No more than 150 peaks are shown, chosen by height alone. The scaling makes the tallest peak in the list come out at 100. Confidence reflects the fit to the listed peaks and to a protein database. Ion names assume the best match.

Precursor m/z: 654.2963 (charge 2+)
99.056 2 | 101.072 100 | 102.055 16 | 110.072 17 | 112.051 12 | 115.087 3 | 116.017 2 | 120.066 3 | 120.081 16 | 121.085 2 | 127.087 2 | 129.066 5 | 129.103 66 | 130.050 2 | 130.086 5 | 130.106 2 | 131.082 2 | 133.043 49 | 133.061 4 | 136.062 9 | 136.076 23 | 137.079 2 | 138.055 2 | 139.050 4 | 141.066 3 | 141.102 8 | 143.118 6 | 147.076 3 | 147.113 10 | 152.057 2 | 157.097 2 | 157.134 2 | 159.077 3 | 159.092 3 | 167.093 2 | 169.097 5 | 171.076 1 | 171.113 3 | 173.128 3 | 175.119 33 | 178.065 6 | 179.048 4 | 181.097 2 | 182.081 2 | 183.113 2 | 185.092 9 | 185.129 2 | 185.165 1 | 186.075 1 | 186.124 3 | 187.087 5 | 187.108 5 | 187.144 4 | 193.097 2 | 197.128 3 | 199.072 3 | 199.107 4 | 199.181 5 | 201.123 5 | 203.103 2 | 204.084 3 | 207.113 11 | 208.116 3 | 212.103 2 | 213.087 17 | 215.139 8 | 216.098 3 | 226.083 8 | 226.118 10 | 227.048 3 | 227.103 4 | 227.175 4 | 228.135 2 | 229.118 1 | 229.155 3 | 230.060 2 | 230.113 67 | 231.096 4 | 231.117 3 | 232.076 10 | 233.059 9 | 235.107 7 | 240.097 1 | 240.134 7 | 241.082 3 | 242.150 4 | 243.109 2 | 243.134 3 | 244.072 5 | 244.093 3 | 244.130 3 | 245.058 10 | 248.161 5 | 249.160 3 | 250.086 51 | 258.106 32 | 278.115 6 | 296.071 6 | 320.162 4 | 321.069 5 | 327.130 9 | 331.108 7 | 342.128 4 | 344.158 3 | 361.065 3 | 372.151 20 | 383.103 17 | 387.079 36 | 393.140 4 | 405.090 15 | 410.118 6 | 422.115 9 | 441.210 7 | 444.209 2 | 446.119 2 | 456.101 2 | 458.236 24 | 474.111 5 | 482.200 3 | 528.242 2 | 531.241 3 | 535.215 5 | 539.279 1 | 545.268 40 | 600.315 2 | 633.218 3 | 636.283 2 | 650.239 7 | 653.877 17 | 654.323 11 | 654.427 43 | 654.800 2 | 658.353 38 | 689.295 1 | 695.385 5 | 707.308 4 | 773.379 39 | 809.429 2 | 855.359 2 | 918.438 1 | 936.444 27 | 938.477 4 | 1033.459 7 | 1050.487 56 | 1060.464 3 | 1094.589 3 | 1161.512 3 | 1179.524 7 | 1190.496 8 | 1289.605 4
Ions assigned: 175.119 is y1 | 458.236 is y4 | 545.268 is y5 | 658.353 is y6 | 773.379 is y7 | 936.444 is y8 | 1050.487 is y9 | 1179.524 is y10 | 129.066 is b1 | 258.106 is b2 | 372.151 is b3 | 535.215 is b4 | 650.239 is b5 | 441.210 is y4-NH3 | 528.242 is y5-NH3 | 918.438 is y8-H2O | 1033.459 is y9-NH3 | 1161.512 is y10-H2O | 240.097 is b2-H2O | 633.218 is b5-NH3 | 101.072 is a1 | 230.113 is a2 | 344.158 is a3 | 141.102 is int. PA-CO | 157.097 is int. SP-CO | 169.097 is int. PA | 173.128 is int. IS-CO | 183.113 is int. IS-H2O | 185.092 is int. SP | 201.123 is int. IS | 216.098 is int. EN-CO | 226.083 is int. EN-H2O | 229.118 is int. DI | 244.093 is int. EN | 278.115 is int. NY | 393.140 is int. NYD | 102.055 is immonium E | 136.076 is immonium Y | 137.079 is immonium Y M+1 | 231.117 is a2 M+1
Candidate: (cam)-AENYDISPADR (0.85)
Mods: carbamidomethylation on the N-terminus; Chemical formula: C54H82N16O22; Theoretical neutral mass: 1306.5790 Da; Intensity explained: 46%; Cleavages seen: 8 of 10; Protein: Ubiquitin-like modifier-activating enzyme 1 (Uba1, Q02053); Neutral mass: 1306.578 Da; Order not shown by the fragments: P8-D10

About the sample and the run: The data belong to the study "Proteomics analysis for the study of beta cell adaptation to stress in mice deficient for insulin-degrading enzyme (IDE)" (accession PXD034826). Source organism: Mus musculus. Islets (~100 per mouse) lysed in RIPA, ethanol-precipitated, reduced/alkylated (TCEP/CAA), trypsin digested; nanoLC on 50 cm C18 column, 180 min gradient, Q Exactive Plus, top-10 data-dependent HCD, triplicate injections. Recorded for this sample: strain: NOD; material: pancreatic islets. Peptides were generated by digestion with trypsin. Note that fragments of known charge are reported as if singly charged.